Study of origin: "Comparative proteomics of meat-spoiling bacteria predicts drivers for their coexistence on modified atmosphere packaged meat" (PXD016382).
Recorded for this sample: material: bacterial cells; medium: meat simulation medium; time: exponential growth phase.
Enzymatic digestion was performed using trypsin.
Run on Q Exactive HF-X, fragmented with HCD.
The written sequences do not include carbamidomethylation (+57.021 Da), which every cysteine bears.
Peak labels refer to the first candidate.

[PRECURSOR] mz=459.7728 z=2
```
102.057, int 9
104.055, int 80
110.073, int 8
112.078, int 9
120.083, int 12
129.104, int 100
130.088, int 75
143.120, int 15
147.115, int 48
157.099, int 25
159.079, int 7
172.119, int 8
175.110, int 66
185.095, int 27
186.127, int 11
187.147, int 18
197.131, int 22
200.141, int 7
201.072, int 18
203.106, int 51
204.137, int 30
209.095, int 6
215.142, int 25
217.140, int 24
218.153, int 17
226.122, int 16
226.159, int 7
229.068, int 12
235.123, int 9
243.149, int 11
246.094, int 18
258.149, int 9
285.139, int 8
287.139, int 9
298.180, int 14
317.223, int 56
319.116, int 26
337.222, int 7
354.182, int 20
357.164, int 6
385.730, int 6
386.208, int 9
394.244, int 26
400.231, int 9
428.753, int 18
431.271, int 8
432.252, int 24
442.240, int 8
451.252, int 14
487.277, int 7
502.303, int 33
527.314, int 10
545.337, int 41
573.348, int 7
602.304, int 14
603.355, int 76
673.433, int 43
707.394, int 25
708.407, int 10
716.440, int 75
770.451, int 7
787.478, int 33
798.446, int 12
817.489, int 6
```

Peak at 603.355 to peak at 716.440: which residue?
Taking the difference yields 113.085, in agreement with leucine or isoleucine (L/I), residue mass 113.084.

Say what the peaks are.
147.115: y1 +K, 218.153: y2 +A, 317.223: y3 +V, 431.271: y4 +N, 502.303: y5 +A, 603.355: y6 +T, 716.440: y7 +L, 817.489: y8 +T, 203.106: b2 +TT, 129.104: y1-H2O, 130.088: y1-NH3, 200.141: y2-H2O, 185.095: b2-H2O, 298.180: b3-H2O, 175.110: a2, 287.139: internal TAN, 386.208: internal TANV

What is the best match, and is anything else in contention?
TTLTANVAK
How sure: firm
Likely co-fragmented peptide: MNKIDLGK, 2+, precursor 459.76. Ions: 204.137: y2, 246.094: b2, 432.252: y4, 487.277: b4, 545.337: y5, 602.304: b5, 673.433: y6, 787.478: y7